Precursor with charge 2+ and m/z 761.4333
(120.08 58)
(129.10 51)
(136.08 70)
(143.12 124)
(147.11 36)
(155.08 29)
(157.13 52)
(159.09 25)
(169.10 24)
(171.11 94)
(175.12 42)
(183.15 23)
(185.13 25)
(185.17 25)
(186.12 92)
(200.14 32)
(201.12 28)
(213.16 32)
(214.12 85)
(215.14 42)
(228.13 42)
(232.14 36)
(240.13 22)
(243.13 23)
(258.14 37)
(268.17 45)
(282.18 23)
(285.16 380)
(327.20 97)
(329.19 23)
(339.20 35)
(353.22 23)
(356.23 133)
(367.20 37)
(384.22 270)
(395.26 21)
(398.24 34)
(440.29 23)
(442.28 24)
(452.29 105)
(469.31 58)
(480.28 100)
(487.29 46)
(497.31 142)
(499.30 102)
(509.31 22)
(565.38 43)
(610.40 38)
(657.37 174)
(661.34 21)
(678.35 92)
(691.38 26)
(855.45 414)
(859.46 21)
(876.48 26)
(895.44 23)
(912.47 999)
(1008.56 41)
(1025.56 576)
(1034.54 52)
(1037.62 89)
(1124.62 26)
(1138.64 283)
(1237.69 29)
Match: GINVLLGPC(+57.02)VGPLGR
Match confidence: very strong, 99%
Lower-ranked matches: none found
Mods: carbamidomethylation on C9
Chemical formula: C67H116N20O18S
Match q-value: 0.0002
Neutral mass: 1520.852 Da
Order not shown by the fragments: G1-I2, P8-V10, P12-L13
Explained peaks: 143.12 is a2+; 155.08 is int GP; 171.11 is b2+; 175.12 is y1+; 185.17 is int VL-CO; 186.12 is int NV-CO; 213.16 is int VL; 214.12 is int NV; 232.14 is y2+; 268.17 is int LGP; 285.16 is b3+; 327.20 is int INV; 356.23 is a4+; 367.20 is b4-NH3+; 384.22 is b4+; 440.29 is int INVL; 442.28 is y4+; 469.31 is a5+; 480.28 is b5-NH3+; 497.31 is b5+; 499.30 is y5+; 610.40 is b6+; 855.45 is y8+; 895.44 is y9-NH3+; 912.47 is y9+; 1025.56 is y10+; 1138.64 is y11+

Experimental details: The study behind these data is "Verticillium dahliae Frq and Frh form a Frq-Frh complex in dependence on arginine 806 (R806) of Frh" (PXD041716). The origin of the sample is Verticillium dahliae JR2. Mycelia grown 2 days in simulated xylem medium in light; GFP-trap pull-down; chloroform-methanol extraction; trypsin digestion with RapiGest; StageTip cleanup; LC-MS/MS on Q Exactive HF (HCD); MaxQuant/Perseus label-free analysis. The sample: strain: JR2; material: mycelium; medium: simulated xylem medium; time: 2 days; extract: GFP pull-down eluate. The peptides result from digestion with trypsin. The peptides were measured on Q Exactive HF. Peaks come from MaxQuant's processed lists, in which most multiply charged fragments are given as 1+.